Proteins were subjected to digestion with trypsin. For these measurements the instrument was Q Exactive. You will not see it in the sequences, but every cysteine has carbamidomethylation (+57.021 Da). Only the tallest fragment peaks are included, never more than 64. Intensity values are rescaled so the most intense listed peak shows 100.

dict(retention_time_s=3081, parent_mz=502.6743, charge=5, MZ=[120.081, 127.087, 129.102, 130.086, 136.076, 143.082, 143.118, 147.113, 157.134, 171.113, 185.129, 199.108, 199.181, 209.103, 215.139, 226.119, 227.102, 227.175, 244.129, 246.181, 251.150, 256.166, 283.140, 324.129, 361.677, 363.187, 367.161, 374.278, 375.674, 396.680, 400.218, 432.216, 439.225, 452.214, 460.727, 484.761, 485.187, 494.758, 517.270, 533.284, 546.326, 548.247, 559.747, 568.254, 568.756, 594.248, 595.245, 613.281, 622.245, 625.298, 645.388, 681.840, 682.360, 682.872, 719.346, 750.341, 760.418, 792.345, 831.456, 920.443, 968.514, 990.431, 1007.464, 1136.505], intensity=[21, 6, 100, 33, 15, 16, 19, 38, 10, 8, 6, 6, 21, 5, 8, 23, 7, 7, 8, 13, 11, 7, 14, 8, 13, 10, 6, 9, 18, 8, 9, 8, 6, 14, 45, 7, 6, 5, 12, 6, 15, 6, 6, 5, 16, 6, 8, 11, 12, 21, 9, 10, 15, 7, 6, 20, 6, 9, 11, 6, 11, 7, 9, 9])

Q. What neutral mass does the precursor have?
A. 2508.335 Da = 5 × (m/z − 1.00728).

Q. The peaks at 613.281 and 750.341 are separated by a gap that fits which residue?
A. Between the peaks lies a gap of 137.060, matching histidine (H), for which the residue mass is 137.059.

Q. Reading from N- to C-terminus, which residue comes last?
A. Lysine, symbol K.

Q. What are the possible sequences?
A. KPEEEHLGILGPQLHADVGDKVK (99%)

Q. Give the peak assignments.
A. y1-H2O (129.102), y1-NH3 (130.086), y1 (147.113), y2 (246.181), int(GPQ) (283.140), int(HAD) (324.129), b6-NH3^2 (367.161), y3 (374.278), b6^2 (375.674), int(VGDK) (400.218), b7^2 (432.216), b8-NH3^2 (452.214), b8^2 (460.727), y9^2 (484.761), int(PEEE) (485.187), b9^2 (517.270), y5 (546.326), b5 (613.281), int(PEEEH) (622.245), y6 (645.388), b6 (750.341), y7 (760.418), y8 (831.456), b8 (920.443), y9 (968.514)

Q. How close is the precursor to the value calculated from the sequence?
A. The calculated m/z equals 502.6740; accordingly, the error equals +0.6 ppm.

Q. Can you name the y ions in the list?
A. y1, y2, y3, y5, y6, y7, y8 and y9.

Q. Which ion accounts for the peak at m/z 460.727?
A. m/z 460.727 is due to b8^2, that is, the first 8 residues (KPEEEHLG), charge 2+.

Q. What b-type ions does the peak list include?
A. b5, b6, b7, b8 and b9.